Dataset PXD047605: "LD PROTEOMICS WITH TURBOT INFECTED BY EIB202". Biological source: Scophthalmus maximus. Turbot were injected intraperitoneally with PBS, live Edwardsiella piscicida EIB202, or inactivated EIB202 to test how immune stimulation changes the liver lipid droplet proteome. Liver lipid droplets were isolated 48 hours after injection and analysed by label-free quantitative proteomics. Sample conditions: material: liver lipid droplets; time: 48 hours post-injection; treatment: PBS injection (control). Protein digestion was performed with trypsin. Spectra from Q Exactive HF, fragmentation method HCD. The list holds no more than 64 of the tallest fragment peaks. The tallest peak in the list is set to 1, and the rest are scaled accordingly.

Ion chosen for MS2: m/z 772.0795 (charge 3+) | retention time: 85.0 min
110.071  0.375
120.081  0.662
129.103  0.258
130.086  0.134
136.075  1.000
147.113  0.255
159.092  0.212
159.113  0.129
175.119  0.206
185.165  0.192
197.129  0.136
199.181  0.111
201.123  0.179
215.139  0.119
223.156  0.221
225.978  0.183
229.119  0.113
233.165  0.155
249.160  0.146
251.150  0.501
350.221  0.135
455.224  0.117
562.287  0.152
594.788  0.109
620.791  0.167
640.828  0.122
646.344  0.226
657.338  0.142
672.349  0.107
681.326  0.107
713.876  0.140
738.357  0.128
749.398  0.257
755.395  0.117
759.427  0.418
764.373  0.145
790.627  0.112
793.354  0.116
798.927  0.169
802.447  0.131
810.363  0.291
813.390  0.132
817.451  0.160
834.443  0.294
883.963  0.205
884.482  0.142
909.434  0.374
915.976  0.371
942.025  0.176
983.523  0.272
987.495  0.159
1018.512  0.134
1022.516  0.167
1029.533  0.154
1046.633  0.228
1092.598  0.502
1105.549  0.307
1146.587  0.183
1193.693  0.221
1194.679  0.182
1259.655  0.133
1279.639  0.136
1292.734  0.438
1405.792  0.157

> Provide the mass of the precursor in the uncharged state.
That works out to 2313.217 Da: (m/z − 1.00728) × 3.

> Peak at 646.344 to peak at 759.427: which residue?
Taking the difference yields 113.083, in agreement with leucine or isoleucine (L/I), residue mass 113.084.

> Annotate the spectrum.
  129.103 y1-18
  130.086 y1-17
  136.075 imm(Y)
  147.113 y1
  197.129 b2
  646.344 y5
  681.326 b7
  759.427 y6
  810.363 b8
  817.451 y14(2+)
  909.434 b9
  1022.516 b10
  1092.598 y9
  1105.549 b11-18
  1279.639 b13
  1405.792 y12

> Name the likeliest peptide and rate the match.
PVGSPENEVLTVGYLLEQIEK
Confidence: near certain, 99%

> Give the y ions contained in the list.
y1, y5, y6, y9, y12 and y14.